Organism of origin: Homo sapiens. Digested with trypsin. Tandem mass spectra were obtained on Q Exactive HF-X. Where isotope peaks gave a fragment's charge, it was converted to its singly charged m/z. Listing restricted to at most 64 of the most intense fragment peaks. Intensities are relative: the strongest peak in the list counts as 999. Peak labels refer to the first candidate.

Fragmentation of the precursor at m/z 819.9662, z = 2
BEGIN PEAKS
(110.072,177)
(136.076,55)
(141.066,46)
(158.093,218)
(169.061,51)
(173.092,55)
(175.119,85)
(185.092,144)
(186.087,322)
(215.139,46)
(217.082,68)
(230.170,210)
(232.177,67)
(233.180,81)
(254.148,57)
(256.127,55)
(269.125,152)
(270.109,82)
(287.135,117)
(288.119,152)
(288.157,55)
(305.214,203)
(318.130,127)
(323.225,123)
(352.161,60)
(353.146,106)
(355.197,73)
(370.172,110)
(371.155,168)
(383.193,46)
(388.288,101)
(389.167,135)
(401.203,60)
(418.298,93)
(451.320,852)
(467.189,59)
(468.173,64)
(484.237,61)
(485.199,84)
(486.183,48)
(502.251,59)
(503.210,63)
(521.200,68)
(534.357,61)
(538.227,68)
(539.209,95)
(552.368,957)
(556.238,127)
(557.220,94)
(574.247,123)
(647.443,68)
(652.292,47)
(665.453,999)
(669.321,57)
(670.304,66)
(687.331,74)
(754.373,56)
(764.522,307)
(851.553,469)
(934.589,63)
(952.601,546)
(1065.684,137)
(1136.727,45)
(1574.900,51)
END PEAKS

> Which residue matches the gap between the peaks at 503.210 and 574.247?
Observed difference: 71.037. Matching residue: alanine (A). Residue mass: 71.037.

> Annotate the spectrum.
y1 +K[+304.2071] (451.320) | y2 +T (552.368) | y3 +L (665.453) | y4 +V (764.522) | y5 +S (851.553) | y6 +T (952.601) | y7 +L (1065.684) | y8 +A (1136.727) | b2 +NA (186.087) | b3 +T (287.135) | b5 +TD (503.210) | b6 +A (574.247) | b7 +L (687.331) | y2-H2O (534.357) | y3-H2O (647.443) | y6-H2O (934.589) | b2-NH3 (169.061) | b3-H2O (269.125) | b3-NH3 (270.109) | b4-H2O (370.172) | b4-NH3 (371.155) | b5-H2O (485.199) | b5-NH3 (486.183) | b6-H2O (556.238) | b6-NH3 (557.220) | b7-H2O (669.321) | b7-NH3 (670.304) | a2 (158.093) | internal-AT (173.092) | internal-LT (215.139) | internal-TD (217.082) | internal-TDA (288.119) | internal-TSV (288.157) | internal-TTD (318.130) | internal-ATTD (389.167) | internal-TDAL (401.203) | tag ion (305.214)

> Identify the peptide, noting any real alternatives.
NATTDALTSVLTK[+304.2071]
Match probability: 99%